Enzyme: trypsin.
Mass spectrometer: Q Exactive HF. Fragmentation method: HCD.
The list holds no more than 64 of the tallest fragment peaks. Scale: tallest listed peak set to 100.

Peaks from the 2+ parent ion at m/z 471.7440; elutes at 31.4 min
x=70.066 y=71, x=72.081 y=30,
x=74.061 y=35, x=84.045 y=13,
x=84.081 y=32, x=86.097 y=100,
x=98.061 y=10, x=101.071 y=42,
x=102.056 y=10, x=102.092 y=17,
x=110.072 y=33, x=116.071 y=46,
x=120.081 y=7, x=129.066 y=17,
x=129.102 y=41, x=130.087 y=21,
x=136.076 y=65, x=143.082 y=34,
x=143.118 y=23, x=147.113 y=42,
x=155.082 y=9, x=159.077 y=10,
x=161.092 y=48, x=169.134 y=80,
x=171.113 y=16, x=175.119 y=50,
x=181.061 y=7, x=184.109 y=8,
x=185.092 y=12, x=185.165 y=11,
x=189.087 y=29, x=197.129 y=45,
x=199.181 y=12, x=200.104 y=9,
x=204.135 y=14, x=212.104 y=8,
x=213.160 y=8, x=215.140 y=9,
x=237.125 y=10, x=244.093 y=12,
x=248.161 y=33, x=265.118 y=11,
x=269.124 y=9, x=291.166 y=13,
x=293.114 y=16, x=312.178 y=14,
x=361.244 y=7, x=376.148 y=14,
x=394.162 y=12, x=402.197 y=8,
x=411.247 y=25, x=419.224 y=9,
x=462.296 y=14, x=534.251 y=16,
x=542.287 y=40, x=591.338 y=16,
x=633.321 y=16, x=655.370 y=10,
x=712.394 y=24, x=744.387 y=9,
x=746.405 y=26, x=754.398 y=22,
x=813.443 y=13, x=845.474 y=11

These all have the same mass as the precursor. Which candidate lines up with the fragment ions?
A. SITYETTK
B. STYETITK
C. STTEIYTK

Chosen: B (STYETITK).

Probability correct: 99%
Identified fragments: 74.06 imm. T, 84.05 imm. E-18, 84.08 imm. K-17, 86.10 imm. L/I, 102.06 imm. E, 129.10 y1-18, 130.09 y1-17, 136.08 imm. Y, 147.11 y1, 161.09 a2, 189.09 b2, 248.16 y2, 361.24 y3, 376.15 internal-TYE-18, 394.16 internal-TYE, 419.22 y7-18^2, 462.30 y4, 591.34 y5, 754.40 y6